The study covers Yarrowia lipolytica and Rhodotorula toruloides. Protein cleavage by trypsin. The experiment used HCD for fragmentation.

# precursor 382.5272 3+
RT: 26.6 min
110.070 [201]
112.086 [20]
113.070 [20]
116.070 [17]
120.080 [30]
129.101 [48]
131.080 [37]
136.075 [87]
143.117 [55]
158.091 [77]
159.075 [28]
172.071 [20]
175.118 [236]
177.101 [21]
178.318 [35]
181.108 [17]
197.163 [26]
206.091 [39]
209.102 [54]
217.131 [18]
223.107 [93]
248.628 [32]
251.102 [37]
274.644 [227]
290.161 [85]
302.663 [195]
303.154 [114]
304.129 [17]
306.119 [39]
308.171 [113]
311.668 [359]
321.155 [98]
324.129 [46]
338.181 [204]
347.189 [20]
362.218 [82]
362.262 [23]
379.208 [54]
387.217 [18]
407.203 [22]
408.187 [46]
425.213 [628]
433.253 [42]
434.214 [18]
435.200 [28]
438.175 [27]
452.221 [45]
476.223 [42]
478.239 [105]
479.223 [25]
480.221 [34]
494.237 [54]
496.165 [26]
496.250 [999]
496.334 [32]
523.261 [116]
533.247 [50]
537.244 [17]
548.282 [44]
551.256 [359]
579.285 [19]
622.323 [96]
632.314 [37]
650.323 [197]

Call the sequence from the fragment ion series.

The precursor is at m/z 382.5272, its charge is 3+, and its neutral mass is 1144.560 Da.

With water plus a proton (19.018) as the starting point, the y ladder from the C-terminus reads:
y1 175.118: +156.100 = R
y2 338.181: +163.063 = Y
y3 425.213: +87.032 = S
y4 496.250: +71.037 = A
From the last y ion to the intact peptide (MH+): 649.32 = a gap, left open

Beginning at a proton (1.007), read the b ions from the N-terminus:
b? 308.171: +307.164 = a gap, left open
b? 379.208: +71.037 = A
b? 494.237: +115.029 = D
b? 551.256: +57.019 = G
b? 650.323: +99.067 = V

That gives <gap 307.164>ADGVASYR; these steps do not settle the rest.

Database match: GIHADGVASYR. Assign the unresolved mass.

GIH accounts for the 307.164 gap (calc. 307.164).
Peptide mass: 1144.563 Da (calculated).

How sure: secure, 99%
Peak identities: 175.118 -> y1 +R, 338.181 -> y2 +Y, 425.213 -> y3 +S, 496.250 -> y4 +A, 248.628 -> y4^2, 308.171 -> b3 +GIH, 379.208 -> b4 +A, 494.237 -> b5 +D, 551.256 -> b6 +G, 650.323 -> b7 +V, 158.091 -> y1-17, 321.155 -> y2-17, 407.203 -> y3-18, 408.187 -> y3-17, 478.239 -> y4-18, 479.223 -> y4-17, 290.161 -> b3-18, 476.223 -> b5-18, 533.247 -> b6-18, 632.314 -> b7-18, 143.117 -> a2, 523.261 -> a6, 131.080 -> int. AS-28, 159.075 -> int. AS, 181.108 -> int. HA-28, 209.102 -> int. HA, 223.107 -> int. SY-28, 251.102 -> int. SY, 324.129 -> int. HAD, 110.070 -> H immonium, 112.086 -> R-17 immonium, 136.075 -> Y immonium